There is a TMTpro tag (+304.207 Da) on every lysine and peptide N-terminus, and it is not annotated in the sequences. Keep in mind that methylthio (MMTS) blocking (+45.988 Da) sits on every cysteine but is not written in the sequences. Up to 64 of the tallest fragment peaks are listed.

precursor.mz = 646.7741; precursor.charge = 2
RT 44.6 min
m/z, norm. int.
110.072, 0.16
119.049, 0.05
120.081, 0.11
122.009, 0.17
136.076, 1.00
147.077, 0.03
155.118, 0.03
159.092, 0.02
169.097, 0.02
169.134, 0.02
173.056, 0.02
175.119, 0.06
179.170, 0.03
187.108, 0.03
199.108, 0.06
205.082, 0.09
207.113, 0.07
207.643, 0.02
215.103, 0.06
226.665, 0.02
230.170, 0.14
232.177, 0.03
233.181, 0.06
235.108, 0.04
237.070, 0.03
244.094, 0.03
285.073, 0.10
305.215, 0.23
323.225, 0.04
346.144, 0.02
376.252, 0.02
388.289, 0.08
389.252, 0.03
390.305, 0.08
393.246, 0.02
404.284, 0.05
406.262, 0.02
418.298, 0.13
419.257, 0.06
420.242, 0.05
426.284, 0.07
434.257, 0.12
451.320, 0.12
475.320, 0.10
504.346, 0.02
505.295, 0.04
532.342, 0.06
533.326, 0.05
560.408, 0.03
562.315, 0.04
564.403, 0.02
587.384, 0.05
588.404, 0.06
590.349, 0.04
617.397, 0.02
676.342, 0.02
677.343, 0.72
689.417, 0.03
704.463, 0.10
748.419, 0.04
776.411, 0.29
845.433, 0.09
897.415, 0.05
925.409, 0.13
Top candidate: EAGDVCYAD (99%)
Modifications: only the fixed ones; Formula: C47[13C]7H82N10[15N]2O20S2; Precursor mass error: -3.8 ppm; Intensity explained: 53%; Cleavages seen: 7 of 8; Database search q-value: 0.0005; Measured neutral mass: 1291.534 Da; Stretches of unproven order: A8-D9
Peak annotations: 136.076 = imm. Y; 173.056 = internal GD; 187.108 = internal DV-CO; 205.082 = y2; 207.113 = internal YA-CO; 215.103 = internal DV; 235.108 = internal YA; 244.094 = internal AGD; 305.215 = intact tag; 406.262 = a1; 434.257 = b1; 505.295 = b2; 562.315 = b3; 677.343 = b4; 748.419 = a5; 776.411 = b5; 897.415 = a6; 925.409 = b6

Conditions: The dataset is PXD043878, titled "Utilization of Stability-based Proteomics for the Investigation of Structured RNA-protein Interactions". The sample was taken from Homo sapiens. Sample details: strain: LNCaP; material: nuclear lysate. Protein digestion was performed with trypsin. The mass spectrometer used was Orbitrap Exploris 480, with HCD as the fragmentation method.